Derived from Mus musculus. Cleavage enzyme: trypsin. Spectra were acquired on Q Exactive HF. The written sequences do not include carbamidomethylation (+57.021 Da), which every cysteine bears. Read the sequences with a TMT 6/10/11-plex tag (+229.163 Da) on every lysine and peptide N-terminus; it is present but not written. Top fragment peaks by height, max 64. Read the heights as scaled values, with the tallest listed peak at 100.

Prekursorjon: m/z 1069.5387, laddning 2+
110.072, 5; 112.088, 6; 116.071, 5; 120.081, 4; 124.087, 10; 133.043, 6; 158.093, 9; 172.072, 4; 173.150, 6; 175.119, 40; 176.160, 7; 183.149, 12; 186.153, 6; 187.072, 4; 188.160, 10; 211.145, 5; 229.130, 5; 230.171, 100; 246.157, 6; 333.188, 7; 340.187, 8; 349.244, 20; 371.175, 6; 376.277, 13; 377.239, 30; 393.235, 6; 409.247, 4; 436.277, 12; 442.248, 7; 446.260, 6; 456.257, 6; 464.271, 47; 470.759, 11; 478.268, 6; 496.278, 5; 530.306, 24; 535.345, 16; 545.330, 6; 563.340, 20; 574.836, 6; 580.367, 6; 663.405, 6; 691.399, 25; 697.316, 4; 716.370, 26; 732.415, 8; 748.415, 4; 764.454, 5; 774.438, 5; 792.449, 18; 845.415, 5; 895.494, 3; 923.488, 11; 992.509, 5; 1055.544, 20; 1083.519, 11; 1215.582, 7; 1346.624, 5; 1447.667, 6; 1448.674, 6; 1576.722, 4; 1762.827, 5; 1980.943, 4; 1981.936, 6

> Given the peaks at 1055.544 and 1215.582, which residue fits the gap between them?
The residue matching the gap of 160.038 is cysteine (C) with carbamidomethylation, residue mass 160.031.

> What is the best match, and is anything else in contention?
FSVQTMCPIEGEGNIAR
Match confidence: 0.99

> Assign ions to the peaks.
175.119 [y1] | 246.157 [y2] | 530.306 [y5] | 716.370 [y7] | 845.415 [y8] | 1055.544 [y10] | 1215.582 [y11] | 1346.624 [y12] | 1447.667 [y13] | 377.239 [b1] | 464.271 [b2] | 563.340 [b3] | 691.399 [b4] | 792.449 [b5] | 923.488 [b6] | 1083.519 [b7] | 158.093 [y1-NH3] | 229.130 [y2-NH3] | 456.257 [y4-NH3] | 446.260 [b2-H2O] | 545.330 [b3-H2O] | 774.438 [b5-H2O] | 349.244 [a1] | 436.277 [a2] | 535.345 [a3] | 663.405 [a4] | 764.454 [a5] | 895.494 [a6] | 172.072 [internal GN] | 183.149 [internal PI-CO] | 187.072 [internal EG] | 211.145 [internal PI] | 340.187 [internal PIE] | 371.175 [internal CPI] | 112.088 [R-NH3 immonium] | 120.081 [F immonium] | 133.043 [C(cam) immonium] | 230.171 [intact tag] | 1448.674 [y13 13C]

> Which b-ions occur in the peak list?
b1, b2, b3, b4, b5, b6 and b7.

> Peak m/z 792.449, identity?
The peak at m/z 792.449 is assigned to b5, which represents the first 5 residues (FSVQT), charge 1+.

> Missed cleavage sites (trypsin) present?
No, none.